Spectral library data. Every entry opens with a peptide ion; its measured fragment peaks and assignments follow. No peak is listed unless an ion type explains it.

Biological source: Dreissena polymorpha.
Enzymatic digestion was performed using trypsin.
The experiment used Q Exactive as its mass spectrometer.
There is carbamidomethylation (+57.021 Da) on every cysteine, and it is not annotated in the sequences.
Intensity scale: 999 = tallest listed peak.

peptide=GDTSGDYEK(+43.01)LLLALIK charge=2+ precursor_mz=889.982
444.317;999 y4
783.569;786 y7
557.401;750 y5
260.196;735 y2
670.485;731 y6
147.113;726 y1
373.280;580 y3
343.124;472 b4-18
129.102;433 y1-18
136.076;421 imm Y
411.296;376 internal LLLA
1066.687;369 y9-17
298.212;368 internal LLA
130.086;363 y1-17
171.076;352 internal TS-18
954.672;329 y8
1083.712;316 y9
256.092;306 b3-18
361.134;298 b4
937.642;287 y8-17
515.172;283 b6-18
1229.742;282 y10-17
1401.799;267 y12-17
173.056;258 b2
1246.779;251 y10
260.086;239 internal SGD
189.087;224 internal TS
185.128;160 internal LA
533.183;157 b6
199.180;148 internal LL-28
145.061;139 a2
227.175;135 internal LL
678.237;126 b7-18
1344.779;121 y11-17
293.113;121 internal YE
1418.822;117 y12
400.146;117 b5-18
161.092;116 internal TS-28
242.186;111 y2-18
807.283;108 b8-18
1488.841;107 y13-17
696.245;102 b7
217.081;94 internal DT
825.285;92 b8
751.383;78 b14-18^2+
157.133;73 internal LA-28
336.118;72 internal GDY
246.105;71 a3
Assignment confidence: 90%